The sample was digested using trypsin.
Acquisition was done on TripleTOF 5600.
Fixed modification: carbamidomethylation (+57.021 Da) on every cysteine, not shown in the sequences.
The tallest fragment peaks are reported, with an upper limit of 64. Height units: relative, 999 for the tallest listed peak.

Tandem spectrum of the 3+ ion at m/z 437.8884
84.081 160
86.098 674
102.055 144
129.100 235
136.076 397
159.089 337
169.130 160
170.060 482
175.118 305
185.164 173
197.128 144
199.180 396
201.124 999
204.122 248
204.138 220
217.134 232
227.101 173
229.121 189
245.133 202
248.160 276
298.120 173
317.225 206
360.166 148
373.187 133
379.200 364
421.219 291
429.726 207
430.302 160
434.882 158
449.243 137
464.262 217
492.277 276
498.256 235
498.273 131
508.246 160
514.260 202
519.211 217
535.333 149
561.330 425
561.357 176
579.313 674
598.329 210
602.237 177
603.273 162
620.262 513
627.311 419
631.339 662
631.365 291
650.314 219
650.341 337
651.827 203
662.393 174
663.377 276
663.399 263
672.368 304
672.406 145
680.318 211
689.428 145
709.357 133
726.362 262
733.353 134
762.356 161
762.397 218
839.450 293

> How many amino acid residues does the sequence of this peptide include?
Peptide length = 11 residues.

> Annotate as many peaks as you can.
imm K-17 84.081
imm L/I 86.098
imm E 102.055
y1-18 129.100
imm Y 136.076
y2 248.160
y3 379.200
y4 492.277
b4 519.211
y5 579.313
b5-18 602.237
b5 620.262
b6 733.353

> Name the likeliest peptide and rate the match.
YPEETLSLMTK (high)

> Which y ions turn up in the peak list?
y2, y3, y4 and y5.

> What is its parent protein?
DNA-dependent protein kinase catalytic subunit (PRKDC, P78527), residues 3475 to 3485.